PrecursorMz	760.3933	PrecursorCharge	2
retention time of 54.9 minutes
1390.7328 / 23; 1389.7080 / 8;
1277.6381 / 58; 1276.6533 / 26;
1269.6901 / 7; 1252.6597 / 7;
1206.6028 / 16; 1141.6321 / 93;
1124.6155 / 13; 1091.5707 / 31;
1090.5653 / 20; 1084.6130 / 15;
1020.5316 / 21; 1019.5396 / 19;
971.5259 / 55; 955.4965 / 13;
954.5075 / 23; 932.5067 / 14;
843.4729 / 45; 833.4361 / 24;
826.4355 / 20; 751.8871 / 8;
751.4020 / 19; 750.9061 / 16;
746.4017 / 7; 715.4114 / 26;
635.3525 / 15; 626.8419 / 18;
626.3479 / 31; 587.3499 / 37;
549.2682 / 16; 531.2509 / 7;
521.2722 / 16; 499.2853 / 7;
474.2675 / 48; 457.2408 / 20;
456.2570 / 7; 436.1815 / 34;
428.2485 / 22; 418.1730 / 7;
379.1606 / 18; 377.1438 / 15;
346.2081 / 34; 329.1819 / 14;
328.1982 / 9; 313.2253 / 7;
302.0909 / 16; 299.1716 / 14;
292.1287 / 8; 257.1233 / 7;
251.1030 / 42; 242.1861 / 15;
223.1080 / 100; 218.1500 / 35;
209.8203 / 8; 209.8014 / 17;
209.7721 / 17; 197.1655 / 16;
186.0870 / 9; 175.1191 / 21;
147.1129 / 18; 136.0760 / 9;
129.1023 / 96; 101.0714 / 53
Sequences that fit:
1. SYQGLQQQIQQAK: 0.99
PTMs: none
Formula: C65H106N20O22
Explained intensity: 67%
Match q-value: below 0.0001
Protein match: N-terminal domain-containing protein (BSQ49_12180, A0A3S6QS96)
Protein's organism: Liquorilactobacillus hordei
Precursor neutral mass: 1518.772 Da
Stretches of unproven order: S1-Y2
Matched peaks: Imm-Q = 101.0714, y1-H2O+ = 129.1023, Imm-Y = 136.0760, y1+ = 147.1129, internal QG = 186.0870, y2+ = 218.1500, a2+ = 223.1080, b2+ = 251.1030, internal QQ = 257.1233, internal YQ = 292.1287, internal QGL = 299.1716, y3-H2O+ = 328.1982, y3-NH3+ = 329.1819, y3+ = 346.2081, b3+ = 379.1606, b4-H2O+ = 418.1730, b4+ = 436.1815, y4-H2O+ = 456.2570, y4-NH3+ = 457.2408, y4+ = 474.2675, a5+ = 521.2722, b5-H2O+ = 531.2509, b5+ = 549.2682, y5+ = 587.3499, y11-NH3++ = 626.8419, y11++ = 635.3525, y6+ = 715.4114, parent-NH3++ = 751.8871, y7-NH3+ = 826.4355, y7+ = 843.4729, y8-NH3+ = 954.5075, y8+ = 971.5259, y9+ = 1084.6130, y10-NH3+ = 1124.6155, y10+ = 1141.6321, y11-NH3+ = 1252.6597, y11+ = 1269.6901
Likely also present: KLADASVSTVEIER, charge 2, m/z 759.41; its peaks: y1+ = 175.1191, b2+ = 242.1861, b3+ = 313.2253, b4+ = 428.2485, b5+ = 499.2853, y6+ = 746.4017, y7+ = 833.4361, y8+ = 932.5067, y9+ = 1019.5396

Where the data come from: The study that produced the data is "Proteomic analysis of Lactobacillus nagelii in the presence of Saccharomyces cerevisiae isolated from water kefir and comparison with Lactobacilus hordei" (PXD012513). Label-free proteomics of water kefir lactic acid bacteria (Lactobacillus nagelii and Lactobacillus hordei) grown alone or in co-culture with Saccharomyces cerevisiae, to predict metabolic exchange between bacteria and yeast. Cultures were grown in water kefir medium for 10 h in triplicate; this dataset holds a single-culture L. hordei run. Sample conditions: organism: Liquorilactobacillus hordei; strain: TMW 1.1822; material: whole culture cells; treatment: none (single culture); time: 10 hour; medium: water kefir medium. The proteins were cleaved with trypsin. Instrument: Q Exactive HF (fragmentation by HCD).